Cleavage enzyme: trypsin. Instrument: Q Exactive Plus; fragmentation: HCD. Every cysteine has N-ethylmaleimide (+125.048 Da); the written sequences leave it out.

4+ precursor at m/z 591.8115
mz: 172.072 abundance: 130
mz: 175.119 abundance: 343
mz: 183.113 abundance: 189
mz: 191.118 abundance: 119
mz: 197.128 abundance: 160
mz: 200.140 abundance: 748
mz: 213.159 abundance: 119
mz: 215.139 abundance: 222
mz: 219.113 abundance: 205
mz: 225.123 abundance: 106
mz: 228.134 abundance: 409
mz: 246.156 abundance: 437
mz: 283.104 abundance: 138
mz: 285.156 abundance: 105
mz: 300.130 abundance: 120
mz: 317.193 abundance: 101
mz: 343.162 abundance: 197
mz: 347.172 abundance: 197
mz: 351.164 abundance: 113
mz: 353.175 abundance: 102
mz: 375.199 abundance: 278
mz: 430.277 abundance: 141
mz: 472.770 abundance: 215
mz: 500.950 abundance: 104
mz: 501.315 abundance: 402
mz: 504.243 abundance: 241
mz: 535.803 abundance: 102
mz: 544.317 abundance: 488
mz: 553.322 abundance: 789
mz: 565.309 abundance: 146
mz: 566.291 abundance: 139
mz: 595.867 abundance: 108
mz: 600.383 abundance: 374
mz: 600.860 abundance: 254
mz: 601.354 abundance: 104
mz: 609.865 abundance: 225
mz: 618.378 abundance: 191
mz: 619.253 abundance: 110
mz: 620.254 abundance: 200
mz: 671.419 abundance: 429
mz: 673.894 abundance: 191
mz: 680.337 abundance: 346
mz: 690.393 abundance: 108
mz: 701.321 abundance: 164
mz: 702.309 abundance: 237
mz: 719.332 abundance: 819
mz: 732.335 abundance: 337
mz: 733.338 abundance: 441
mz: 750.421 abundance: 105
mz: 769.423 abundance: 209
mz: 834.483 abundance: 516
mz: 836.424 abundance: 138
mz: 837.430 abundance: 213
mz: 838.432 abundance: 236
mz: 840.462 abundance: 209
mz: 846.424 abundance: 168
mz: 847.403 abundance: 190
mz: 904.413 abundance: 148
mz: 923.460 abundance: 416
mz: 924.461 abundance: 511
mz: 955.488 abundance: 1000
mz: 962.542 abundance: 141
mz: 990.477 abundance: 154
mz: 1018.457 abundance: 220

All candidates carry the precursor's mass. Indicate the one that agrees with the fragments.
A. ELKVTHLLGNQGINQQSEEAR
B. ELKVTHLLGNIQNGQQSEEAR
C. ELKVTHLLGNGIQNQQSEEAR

The answer is B. Matched b and y ions stand at 7 for A, 10 for B and 7 for C.

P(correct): 0.99
Ion assignments:
y1	175.119
a2	215.139
b2-18	225.123
y2	246.156
int. LGN	285.156
int. QNG	300.130
y6-18^2	351.164
y3	375.199
y4	504.243
b10-18^2	544.317
b10^2	553.322
b11-18^2	600.860
b11-17^2	601.354
b11^2	609.865
b12^2	673.894
b6-18	690.393
y6-18	701.321
y6-17	702.309
y6	719.332
b14-18^2	750.421
y8	904.413
y9	1018.457